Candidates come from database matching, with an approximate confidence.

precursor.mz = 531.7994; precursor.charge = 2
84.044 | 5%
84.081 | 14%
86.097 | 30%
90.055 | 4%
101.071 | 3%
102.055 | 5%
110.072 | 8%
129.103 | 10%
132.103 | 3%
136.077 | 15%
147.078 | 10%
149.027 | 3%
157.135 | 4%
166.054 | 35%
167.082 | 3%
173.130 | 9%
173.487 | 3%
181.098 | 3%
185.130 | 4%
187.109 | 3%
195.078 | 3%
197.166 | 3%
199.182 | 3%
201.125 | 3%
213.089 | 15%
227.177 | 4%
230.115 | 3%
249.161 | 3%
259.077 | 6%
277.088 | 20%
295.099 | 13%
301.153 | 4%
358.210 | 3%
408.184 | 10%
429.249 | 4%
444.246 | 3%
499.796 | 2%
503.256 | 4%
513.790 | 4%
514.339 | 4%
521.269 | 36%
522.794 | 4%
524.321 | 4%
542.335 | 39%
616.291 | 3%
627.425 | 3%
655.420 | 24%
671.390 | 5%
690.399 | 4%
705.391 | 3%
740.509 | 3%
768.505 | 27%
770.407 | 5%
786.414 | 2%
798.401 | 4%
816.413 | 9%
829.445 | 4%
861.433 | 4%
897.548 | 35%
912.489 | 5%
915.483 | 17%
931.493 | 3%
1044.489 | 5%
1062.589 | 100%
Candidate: KTQAILLEM[Oxidation] (0.99)
Molecular formula: C46H83N11O15S
Matched intensity: 71%
Bonds covered: 6 of 8
Measured neutral mass: 1061.584 Da
Fragment assignments: 84.044 immonium E-H2O, 84.081 immonium K-NH3, 86.097 immonium L/I, 101.071 immonium Q, 102.055 immonium E, 157.135 AI-CO internal, 166.054 y1, 185.130 AI internal, 199.182 IL-CO internal, 227.177 IL internal, 230.115 TQ internal, 277.088 y2-H2O, 295.099 y2, 301.153 TQA internal, 358.210 b3, 408.184 y3, 429.249 b4, 503.256 y4-H2O, 514.339 a5, 521.269 y4, 522.794 prec-H2O++, 524.321 b5-H2O, 542.335 b5, 627.425 a6, 655.420 b6, 705.391 y6, 740.509 a7, 768.505 b7, 897.548 b8, 1062.589 prec

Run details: Material from Homo sapiens was analysed. The study characterises the HLA class I immunopeptidome of an Ewing sarcoma cell line expressing HLA-A*02:01 to find presented epitopes of the tumour-associated antigen LOXHD1. Cells were analysed before and after interferon gamma exposure, and the eluted peptides were fractionated into pools before LC-MS. Sample conditions: run type: fraction series; strain: SK-N-MC expressing HLA-A*02:01; material: cells; health: Ewing sarcoma; treatment: untreated; extract: HLA class I peptides (bb7.2 immunoprecipitation); fraction: 6. The peptides under study were measured in the absence of a protease digestion step. Instrument: Orbitrap Fusion.